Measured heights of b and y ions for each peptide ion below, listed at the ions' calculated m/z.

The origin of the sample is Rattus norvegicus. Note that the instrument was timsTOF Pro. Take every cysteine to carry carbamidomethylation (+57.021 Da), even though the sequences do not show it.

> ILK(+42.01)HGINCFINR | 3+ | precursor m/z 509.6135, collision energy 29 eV
289.162	16	y2
397.281	18	b3
402.246	48	y3
409.748	32	b7 2+
412.198	21	y6 2+
489.763	18	b8 2+
534.340	18	b4
549.314	72	y4
565.780	100	y9 2+
591.361	27	b5
650.833	19	y10 2+
676.861	27	b11 2+
704.445	22	b6
707.375	57	y11 2+
709.345	43	y5
818.488	18	b7
823.388	21	y6
936.472	27	y7
978.519	20	b8
993.493	20	y8
1125.587	3	b9
1130.552	22	y9

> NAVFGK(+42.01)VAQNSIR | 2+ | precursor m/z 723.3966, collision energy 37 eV
285.156	31	b3
288.203	25	y2
375.235	32	y3
432.224	26	b4
489.246	14	b5
489.278	46	y4
617.337	42	y5
659.351	30	b6
688.374	100	y6
758.420	35	b7
787.442	23	y7
829.457	19	b8
957.548	17	y8
1014.569	70	y9
1158.590	7	b11
1161.637	24	y10
1260.706	4	y11

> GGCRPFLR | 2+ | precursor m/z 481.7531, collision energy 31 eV
288.203	32	y2
431.182	45	b4
435.271	29	y3
528.235	25	b5
532.324	100	y4
675.303	24	b6
788.387	27	b7
848.456	27	y6

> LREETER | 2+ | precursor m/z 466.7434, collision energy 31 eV
270.192	21	b2
304.162	22	y2
399.235	23	b3
405.209	43	y3
528.278	46	b4
534.252	42	y4
629.325	79	b5
663.294	100	y5
758.368	81	b6

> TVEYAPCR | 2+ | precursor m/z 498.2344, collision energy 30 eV
330.166	91	b3
335.150	22	y2
432.202	55	y3
493.229	19	b4
503.239	59	y4
666.303	99	y5
795.345	100	y6
894.414	31	y7

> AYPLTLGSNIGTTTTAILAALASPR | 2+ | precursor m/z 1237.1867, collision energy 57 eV
272.172	51	y2
359.204	85	y3
430.241	100	y4
543.325	51	y5
546.292	10	b5
659.376	49	b6
685.399	47	y7
716.398	36	b7
798.483	32	y8
803.430	72	b8
911.567	75	y9
917.473	25	b9
1030.557	20	b10
1087.578	30	b11
1188.626	18	b12
1285.747	43	y13
1443.817	70	y15

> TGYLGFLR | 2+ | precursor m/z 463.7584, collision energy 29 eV
288.203	18	y2
322.140	52	b3
435.224	32	b4
435.271	54	y3
492.293	100	y4
605.377	45	y5
752.398	16	b7
768.440	42	y6
825.462	60	y7

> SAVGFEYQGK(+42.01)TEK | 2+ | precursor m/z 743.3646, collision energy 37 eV
258.145	56	b3
276.155	70	y2
315.166	100	b4
377.203	71	y3
462.235	50	b5
547.309	50	y4
591.277	50	b6
604.330	59	y5
732.389	56	y6
754.341	46	b7
882.399	29	b8
895.452	51	y7
939.421	31	b9
1024.495	52	y8
1171.563	36	y9
1210.574	57	b11
1228.584	62	y10

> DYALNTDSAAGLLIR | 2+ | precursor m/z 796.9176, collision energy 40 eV
350.135	70	b3
401.287	90	y3
571.393	73	y5
642.430	73	y6
678.309	35	b6
713.467	100	y7
793.336	51	b7
800.499	71	y8
915.526	42	y9
1016.573	73	y10
1130.616	71	y11
1243.700	30	y12

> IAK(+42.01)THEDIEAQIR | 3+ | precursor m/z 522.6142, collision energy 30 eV
288.203	84	y2
355.234	83	b3
416.262	44	y3
419.209	93	b7 2+
456.282	18	b4
487.299	74	y4
555.781	73	y9 2+
606.304	97	y10 2+
616.341	72	y5
691.357	65	y11 2+
722.383	41	b6
726.876	100	y12 2+
729.425	36	y6
837.410	50	b7
844.452	27	y7
950.494	52	b8
973.495	21	y8
1079.537	38	b9
1110.554	28	y9
1211.601	17	y10

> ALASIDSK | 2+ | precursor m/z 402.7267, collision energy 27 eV
234.145	49	y2
349.172	55	y3
462.256	42	y4
549.288	69	y5
571.309	61	b6
620.325	100	y6
733.409	58	y7